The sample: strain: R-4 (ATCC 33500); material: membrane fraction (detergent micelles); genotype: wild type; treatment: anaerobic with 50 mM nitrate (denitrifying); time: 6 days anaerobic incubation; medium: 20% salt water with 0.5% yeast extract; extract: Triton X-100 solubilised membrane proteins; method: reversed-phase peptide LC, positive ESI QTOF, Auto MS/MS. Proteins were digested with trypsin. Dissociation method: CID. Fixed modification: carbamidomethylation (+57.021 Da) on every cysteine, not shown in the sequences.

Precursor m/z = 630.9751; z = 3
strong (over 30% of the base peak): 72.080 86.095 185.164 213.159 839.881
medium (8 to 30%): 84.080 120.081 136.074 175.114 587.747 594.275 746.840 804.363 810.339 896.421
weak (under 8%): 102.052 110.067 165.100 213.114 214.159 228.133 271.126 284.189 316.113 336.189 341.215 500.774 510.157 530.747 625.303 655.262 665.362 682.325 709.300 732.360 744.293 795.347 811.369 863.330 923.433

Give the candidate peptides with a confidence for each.
- VLADEGFVHLTDSGDSTK (99%)

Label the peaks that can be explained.
| m/z | ion |
|---|---|
| 72.080 | V immonium |
| 84.080 | K-NH3 immonium |
| 86.095 | L/I immonium |
| 120.081 | F immonium |
| 185.164 | a2 |
| 213.159 | b2 |
| 316.113 | ADE internal |
| 530.747 | y10++ |
| 594.275 | y6 |
| 625.303 | p-NH3+++ |
| 682.325 | y13++ |
| 709.300 | y7 |
| 732.360 | b7 |
| 746.840 | y14++ |
| 795.347 | y15-H2O++ |
| 804.363 | y15++ |
| 810.339 | y8 |
| 839.881 | y16++ |
| 896.421 | y17++ |
| 923.433 | y9 |